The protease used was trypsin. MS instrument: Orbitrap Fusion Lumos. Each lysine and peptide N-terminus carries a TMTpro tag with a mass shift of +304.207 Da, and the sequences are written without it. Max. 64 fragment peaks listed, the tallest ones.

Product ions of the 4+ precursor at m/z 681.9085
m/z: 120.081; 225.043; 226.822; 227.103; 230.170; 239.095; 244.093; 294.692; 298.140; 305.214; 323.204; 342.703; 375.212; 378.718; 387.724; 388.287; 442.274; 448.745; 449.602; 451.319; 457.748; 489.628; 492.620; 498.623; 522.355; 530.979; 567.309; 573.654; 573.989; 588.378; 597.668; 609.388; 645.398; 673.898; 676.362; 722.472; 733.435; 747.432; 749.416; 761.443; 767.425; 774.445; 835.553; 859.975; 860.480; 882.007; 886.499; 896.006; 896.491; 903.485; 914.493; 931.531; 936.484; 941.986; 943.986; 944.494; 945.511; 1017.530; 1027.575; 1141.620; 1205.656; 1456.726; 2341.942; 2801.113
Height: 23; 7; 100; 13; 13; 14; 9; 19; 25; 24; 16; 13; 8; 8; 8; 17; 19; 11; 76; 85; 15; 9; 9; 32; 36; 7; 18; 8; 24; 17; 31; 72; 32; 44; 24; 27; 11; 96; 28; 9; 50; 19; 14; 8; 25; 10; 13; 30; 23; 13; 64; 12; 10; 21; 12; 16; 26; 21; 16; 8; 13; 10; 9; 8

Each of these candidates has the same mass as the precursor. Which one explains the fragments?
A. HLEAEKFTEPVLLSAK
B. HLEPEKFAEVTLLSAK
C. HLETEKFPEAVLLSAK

C, that is, HLETEKFPEAVLLSAK. Ion matches (b and y): 9 for A, 7 for B and 18 for C.

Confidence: 99%
Fragment matches: 120.08 is immonium F, 227.10 is internal PE, 298.14 is internal PEA, 305.21 is intact tag, 342.70 is b3 2+, 442.27 is b1, 448.75 is b5-H2O 2+, 449.60 is b6 3+, 451.32 is y1, 457.75 is b5 2+, 498.62 is b7 3+, 522.36 is y2, 530.98 is b8 3+, 573.99 is b9 3+, 597.67 is b10 3+, 609.39 is y3, 673.90 is b6 2+, 722.47 is y4, 747.43 is b7 2+, 835.55 is y5, 860.48 is b9 2+, 886.50 is a5, 896.01 is b10 2+, 914.49 is b5
Likely co-fragmented peptide: FDLSFINEEGHK [z=3] - 567.31 is b2, 588.38 is y2, 645.40 is y3, 767.43 is b4, 774.45 is y4, 903.49 is y5, 1017.53 is y6, 1027.58 is b6, 1141.62 is b7, 1456.73 is b10